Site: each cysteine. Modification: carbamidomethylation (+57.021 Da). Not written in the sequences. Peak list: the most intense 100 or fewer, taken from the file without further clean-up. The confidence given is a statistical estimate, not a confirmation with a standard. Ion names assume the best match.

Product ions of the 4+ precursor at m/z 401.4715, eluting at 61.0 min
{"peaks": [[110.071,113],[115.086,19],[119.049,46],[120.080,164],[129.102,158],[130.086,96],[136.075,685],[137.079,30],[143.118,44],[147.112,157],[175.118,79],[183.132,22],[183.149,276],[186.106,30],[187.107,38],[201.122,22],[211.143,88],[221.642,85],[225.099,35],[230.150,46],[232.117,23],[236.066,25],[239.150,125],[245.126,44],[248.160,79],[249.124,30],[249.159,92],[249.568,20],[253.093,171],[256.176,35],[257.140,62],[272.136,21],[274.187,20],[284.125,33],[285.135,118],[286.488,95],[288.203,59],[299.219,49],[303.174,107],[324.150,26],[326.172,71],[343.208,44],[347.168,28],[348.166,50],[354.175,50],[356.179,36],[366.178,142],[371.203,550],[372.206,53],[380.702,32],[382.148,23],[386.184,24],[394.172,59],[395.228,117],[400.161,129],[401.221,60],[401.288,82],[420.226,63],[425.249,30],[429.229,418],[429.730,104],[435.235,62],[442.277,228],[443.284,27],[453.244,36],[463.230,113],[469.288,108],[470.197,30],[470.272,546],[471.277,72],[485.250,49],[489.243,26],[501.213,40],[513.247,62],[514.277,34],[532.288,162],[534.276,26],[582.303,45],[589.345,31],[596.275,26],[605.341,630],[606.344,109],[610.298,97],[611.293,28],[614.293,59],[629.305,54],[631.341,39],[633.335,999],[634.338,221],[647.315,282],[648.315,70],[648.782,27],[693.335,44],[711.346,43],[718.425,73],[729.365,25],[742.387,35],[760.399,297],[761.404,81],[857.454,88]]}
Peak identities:
ion	m/z
imm. H	110.071
b2-NH3^2	120.080
y1-H2O	129.102
y1-NH3	130.086
imm. Y	136.075
imm. Y 13C	137.079
y1	147.112
internal LP-CO	183.149
b3^2	186.106
internal LP	211.143
internal DH-CO	225.099
y2-H2O	230.150
b2-NH3	239.150
y2	248.160
internal FT	249.124
internal DH	253.093
b2	256.176
internal HF-CO	257.140
internal RD	272.136
internal HF	285.135
y7^3	286.488
internal PLD	326.172
a3	343.208
b3-NH3	354.175
internal LDH	366.178
b3	371.203
b3 13C	372.206
y6^2	380.702
internal HFT	386.184
y3	395.228
internal DHF	400.161
y7-H2O^2	420.226
y7^2	429.229
y7^2 13C	429.730
a4	442.277
a4 13C	443.284
b4-NH3	453.244
internal PLDH	463.230
b4	470.272
b4 13C	471.277
internal LDHF	513.247
y4-H2O	514.277
y4	532.288
a5	605.341
a5 13C	606.344
internal PLDHF	610.298
y5-H2O	629.305
b5	633.335
b5 13C	634.338
y5	647.315
y5 13C	648.315
internal PLDHFT	711.346
y6-H2O	742.387
y6	760.399
y6 13C	761.404
y7	857.454
ID: VRDVYLPLDHFTK - 0.99
PTMs: none; Elemental formula: C75H115N19O20; Error: +0.2 ppm; Intensity explained: 82%; Cleavages seen: 11 of 12; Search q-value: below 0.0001; Taxon: Toxoplasma gondii; Residues the ladder does not order: V1-R2

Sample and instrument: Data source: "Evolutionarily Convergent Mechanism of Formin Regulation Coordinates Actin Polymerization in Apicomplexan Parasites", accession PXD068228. Sample source (organism): Toxoplasma gondii ME49. Recorded for this sample: strain: ME49; extract: in-gel tryptic digest. Proteins were cut into peptides with trypsin. Instrument = Orbitrap Eclipse.